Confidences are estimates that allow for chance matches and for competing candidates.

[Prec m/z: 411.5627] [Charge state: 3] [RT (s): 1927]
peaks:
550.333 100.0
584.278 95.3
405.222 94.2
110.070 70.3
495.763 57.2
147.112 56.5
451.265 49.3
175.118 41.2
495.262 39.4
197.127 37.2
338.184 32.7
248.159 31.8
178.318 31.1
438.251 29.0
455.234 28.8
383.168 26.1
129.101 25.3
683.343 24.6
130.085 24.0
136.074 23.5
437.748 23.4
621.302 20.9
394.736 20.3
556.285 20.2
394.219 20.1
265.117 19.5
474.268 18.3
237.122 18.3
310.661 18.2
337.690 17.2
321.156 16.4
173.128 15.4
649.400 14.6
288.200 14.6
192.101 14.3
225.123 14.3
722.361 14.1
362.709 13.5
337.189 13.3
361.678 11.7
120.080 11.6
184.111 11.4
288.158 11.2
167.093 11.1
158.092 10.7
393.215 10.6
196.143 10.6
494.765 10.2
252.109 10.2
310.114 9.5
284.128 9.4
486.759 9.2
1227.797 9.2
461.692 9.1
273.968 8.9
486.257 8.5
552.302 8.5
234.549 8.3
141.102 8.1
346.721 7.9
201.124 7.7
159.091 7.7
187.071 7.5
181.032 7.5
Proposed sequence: RSPNEVVIYR
Certainty: high, 99%
Next best: none close
Elemental formula: C54H89N17O16
Calculated monoisotopic mass: 1231.6673 Da
Precursor error: -0.8 ppm
Bonds covered: 6 of 9
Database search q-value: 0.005
Interpreted peaks: 550.33: y4, 584.28: b5, 451.27: y3, 175.12: y1, 338.18: y2, 455.23: b4, 683.34: b6, 136.07: imm Y, 556.29: a5, 321.16: y2-NH3, 649.40: y5, 158.09: y1-NH3, 284.13: b5-NH3++, 486.76: y8-NH3++

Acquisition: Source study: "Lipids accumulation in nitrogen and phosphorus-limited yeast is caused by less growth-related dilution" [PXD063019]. Organisms in this study: Yarrowia lipolytica and Rhodotorula toruloides. The enzyme used for digestion was trypsin. Precursor fragmentation: HCD.